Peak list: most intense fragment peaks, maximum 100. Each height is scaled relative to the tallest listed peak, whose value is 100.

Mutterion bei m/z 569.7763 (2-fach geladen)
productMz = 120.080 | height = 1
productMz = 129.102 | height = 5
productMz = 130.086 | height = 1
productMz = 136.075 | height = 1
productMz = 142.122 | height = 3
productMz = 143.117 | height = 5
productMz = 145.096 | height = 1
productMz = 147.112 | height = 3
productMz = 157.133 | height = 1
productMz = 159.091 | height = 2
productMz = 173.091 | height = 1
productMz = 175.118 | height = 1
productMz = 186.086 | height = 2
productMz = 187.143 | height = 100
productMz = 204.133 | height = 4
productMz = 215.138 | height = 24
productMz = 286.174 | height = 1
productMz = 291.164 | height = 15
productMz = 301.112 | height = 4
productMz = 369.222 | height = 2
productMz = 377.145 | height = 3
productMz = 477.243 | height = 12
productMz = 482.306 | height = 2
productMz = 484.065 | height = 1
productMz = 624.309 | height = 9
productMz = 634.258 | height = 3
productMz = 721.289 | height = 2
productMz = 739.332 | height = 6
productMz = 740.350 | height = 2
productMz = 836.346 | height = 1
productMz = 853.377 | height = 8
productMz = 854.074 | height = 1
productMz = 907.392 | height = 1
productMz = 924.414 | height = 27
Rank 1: TLANDFWSGK (0.99)
Chemical formula: C52H75N13O16; Monoisotopic mass: 1137.5455 Da; Precursor error: -6.5 ppm; Matched intensity: 89%; Order not fixed by the main ion series: T1-L2
What each peak is:
immonium F: 120.08
y1-H2O: 129.10
y1-NH3: 130.09
y1: 147.11
immonium W: 159.09
internal AN: 186.09
a2: 187.14
y2: 204.13
b2: 215.14
b3: 286.17
y3: 291.16
internal AND: 301.11
internal NDF: 377.15
y4: 477.24
y5: 624.31
y6: 739.33
y7-NH3: 836.35
y7: 853.38
y8-NH3: 907.39
y8: 924.41

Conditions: Biological source: Homo sapiens. Peptides were fragmented with HCD.